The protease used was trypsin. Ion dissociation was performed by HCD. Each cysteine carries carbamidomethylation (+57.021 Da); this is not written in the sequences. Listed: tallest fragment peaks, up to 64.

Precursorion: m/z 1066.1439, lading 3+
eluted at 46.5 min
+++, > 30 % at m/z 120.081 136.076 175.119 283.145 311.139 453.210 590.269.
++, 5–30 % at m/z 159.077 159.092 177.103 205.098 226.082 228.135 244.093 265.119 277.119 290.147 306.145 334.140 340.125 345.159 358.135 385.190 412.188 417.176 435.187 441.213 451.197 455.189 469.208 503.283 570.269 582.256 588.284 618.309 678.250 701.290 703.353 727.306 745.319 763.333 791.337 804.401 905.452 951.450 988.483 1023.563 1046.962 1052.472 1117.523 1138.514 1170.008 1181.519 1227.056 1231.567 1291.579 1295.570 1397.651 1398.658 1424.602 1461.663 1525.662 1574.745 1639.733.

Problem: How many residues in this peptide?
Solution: Length: 27 residues.

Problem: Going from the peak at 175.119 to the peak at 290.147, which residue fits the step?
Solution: The gap equals 115.028 and corresponds to aspartate (D), which has a residue mass of 115.027.

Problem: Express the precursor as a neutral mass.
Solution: Mass (neutral) 3195.410 Da, computed as (m/z − 1.00728) × 3.

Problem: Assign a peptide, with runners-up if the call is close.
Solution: FYTGFEINDQTGNALTENEM[Oxidation]TTIHYDR
Confidence: high, 99%
Alternatives: none found

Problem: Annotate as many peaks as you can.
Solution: 175.119 y1, 290.147 y2, 453.210 y3, 590.269 y4, 703.353 y5, 804.401 y6, 905.452 y7, 1181.519 y9, 1295.570 y10, 1424.602 y11, 1525.662 y12, 763.333 y12++, 1170.008 y20++, 311.139 b2, 412.188 b3, 469.208 b4, 745.319 b6, 988.483 y8-CH4SO, 1117.523 y9-CH4SO, 582.256 y9-H2O++, 1231.567 y10-CH4SO, 1461.663 y12-CH4SO, 1574.745 y13-CH4SO, 1046.962 y18-NH3++, 451.197 b4-H2O, 727.306 b6-H2O, 283.145 a2, 441.213 a4, 159.077 internal-TG, 177.103 internal-GF-CO, 205.098 internal-GF, 228.135 internal-IN, 244.093 internal-DQ, 265.119 internal-YT, 277.119 internal-FE, 306.145 internal-TGF, 334.140 internal-GFE, 358.135 internal-NDQ, 435.187 internal-TGFE, 120.081 imm. F, 136.076 imm. Y